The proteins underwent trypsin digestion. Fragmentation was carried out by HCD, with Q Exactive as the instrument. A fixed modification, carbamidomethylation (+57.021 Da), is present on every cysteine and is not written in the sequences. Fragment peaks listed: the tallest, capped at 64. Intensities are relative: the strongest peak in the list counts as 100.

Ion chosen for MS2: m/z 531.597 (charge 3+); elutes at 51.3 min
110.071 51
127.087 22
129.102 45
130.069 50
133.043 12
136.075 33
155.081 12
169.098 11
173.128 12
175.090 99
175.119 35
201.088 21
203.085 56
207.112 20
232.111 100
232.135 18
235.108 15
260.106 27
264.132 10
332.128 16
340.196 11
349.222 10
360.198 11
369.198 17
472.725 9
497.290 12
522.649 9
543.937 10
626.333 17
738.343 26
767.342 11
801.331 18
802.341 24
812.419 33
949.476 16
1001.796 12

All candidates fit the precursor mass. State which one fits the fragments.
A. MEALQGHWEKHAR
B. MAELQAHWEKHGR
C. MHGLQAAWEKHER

The answer is MAELQAHWEKHGR, option B.

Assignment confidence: 99%
Identified fragments: imm. H = 110.07, a2 = 175.09, y1 = 175.12, b2 = 203.09, b3 = 332.13, y3 = 369.20, y4 = 497.29, y5 = 626.33, y6 = 812.42, y7 = 949.48